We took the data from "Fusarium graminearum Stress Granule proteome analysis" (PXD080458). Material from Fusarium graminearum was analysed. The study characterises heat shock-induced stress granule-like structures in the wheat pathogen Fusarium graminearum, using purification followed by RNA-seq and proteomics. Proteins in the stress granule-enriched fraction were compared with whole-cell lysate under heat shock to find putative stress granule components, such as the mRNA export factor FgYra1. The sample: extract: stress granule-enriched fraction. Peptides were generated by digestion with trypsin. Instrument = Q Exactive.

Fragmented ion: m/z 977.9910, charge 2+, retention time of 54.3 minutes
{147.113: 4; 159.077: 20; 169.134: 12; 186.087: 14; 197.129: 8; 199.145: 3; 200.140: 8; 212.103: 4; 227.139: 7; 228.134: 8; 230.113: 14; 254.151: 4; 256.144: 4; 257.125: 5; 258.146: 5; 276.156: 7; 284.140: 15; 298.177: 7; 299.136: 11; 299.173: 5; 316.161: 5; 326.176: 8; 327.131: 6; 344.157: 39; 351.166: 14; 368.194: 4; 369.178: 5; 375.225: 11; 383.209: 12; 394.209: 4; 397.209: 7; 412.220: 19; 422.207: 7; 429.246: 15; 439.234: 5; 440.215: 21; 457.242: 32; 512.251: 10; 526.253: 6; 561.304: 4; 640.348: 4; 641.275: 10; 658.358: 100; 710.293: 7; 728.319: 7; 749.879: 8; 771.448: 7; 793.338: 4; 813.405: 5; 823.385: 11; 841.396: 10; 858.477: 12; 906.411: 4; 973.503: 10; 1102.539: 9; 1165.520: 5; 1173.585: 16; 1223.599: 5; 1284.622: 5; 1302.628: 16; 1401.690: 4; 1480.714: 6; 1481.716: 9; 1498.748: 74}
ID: SAANLPVEAEDSLPWVEK
Probability: 99%
Chemical formula: C87H135N21O30; Mass error: -0.5 ppm; Bonds covered: 16 of 17; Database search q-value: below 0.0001; Protein: Replication factor C subunit 3 (FUG_LOCUS355990, A0A4U9FAU9); Measured neutral mass: 1953.967 Da; Residues the ladder does not order: S1-A2
Assignments: y5 = 658.36, y13 = 1498.75, b4 = 344.16, b5 = 457.24, b5-NH3 = 440.22, b2 = 159.08, y10 = 1173.59, y11 = 1302.63, internal PW = 284.14, a5 = 429.25, b3 = 230.11, internal AN = 186.09, y7 = 858.48, internal PWV = 383.21, internal PV-CO = 169.13, y3 = 375.23, y8 = 973.50, internal PWVE = 512.25, y13-NH3 = 1481.72, y9 = 1102.54, internal PV = 197.13, internal NL-CO = 200.14, y13^2 = 749.88, internal NL = 228.13, internal SLP = 298.18, y6 = 771.45, internal PVEA = 397.21, y2 = 276.16, internal PVEAE = 526.25, b4-NH3 = 327.13, y11-H2O = 1284.62, internal ANL = 299.17, b5-H2O = 439.23, internal AAN = 257.13, y2-H2O = 258.15, a4 = 316.16, internal PW-CO = 256.14, b3-H2O = 212.10, y12 = 1401.69, y5-H2O = 640.35, y4 = 561.30, y1 = 147.11